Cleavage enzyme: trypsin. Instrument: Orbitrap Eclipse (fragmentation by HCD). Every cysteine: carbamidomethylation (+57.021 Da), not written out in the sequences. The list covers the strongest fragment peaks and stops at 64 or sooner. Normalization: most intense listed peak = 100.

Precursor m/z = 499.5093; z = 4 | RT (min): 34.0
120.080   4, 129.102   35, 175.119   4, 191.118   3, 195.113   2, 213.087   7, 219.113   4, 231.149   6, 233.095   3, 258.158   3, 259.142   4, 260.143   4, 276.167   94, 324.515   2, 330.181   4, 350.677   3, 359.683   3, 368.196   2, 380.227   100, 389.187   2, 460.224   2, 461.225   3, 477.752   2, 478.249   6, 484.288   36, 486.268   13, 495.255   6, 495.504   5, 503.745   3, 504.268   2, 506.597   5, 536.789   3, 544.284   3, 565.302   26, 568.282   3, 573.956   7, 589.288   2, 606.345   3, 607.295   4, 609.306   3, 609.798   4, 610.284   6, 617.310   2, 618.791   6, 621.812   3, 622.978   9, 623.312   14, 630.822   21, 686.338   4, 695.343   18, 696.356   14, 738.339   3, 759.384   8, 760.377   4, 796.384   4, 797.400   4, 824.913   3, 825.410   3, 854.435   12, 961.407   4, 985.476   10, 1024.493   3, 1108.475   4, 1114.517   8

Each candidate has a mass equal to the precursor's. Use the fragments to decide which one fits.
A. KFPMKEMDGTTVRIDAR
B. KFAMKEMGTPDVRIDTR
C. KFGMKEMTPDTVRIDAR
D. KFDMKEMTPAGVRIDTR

Candidate B. In terms of matched b and y ions, the counts are 6 for A, 19 for B, 5 for C and 7 for D.

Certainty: confident, 99%
Explained peaks:
- y1, 175.119
- y6 2+, 380.227
- y8 2+, 486.268
- y8 3+, 324.515
- y9 2+, 536.789
- y10 2+, 565.302
- y11 2+, 630.822
- y12 2+, 695.343
- y13 2+, 759.384
- y13 3+, 506.597
- y14 2+, 824.913
- y16 3+, 622.978
- b2, 276.167
- b4, 478.249
- b5, 606.345
- b6 2+, 368.196
- b9, 1024.493
- b11 2+, 618.791
- b15 3+, 573.956
- y8-NH3 2+, 477.752
- y11-H2O 2+, 621.812
- y12-H2O 2+, 686.338
- b2-H2O, 258.158
- b2-NH3, 259.142
- b3-NH3, 330.181
- b4-NH3, 461.225
- b6-NH3 2+, 359.683
- b9-H2O 2+, 503.745
- b11-NH3 2+, 610.284
- p-NH3 4+, 495.255
- int FA-CO, 191.118
- int PD, 213.087
- int FA, 219.113
- int MK, 260.143
- int MKE, 389.187
- int AMKE, 460.224
- int DVRI, 484.288
- immonium F, 120.080
- p-NH3 4+ 13C, 495.504
- y16 3+ 13C, 623.312
- y14 2+ 13C, 825.410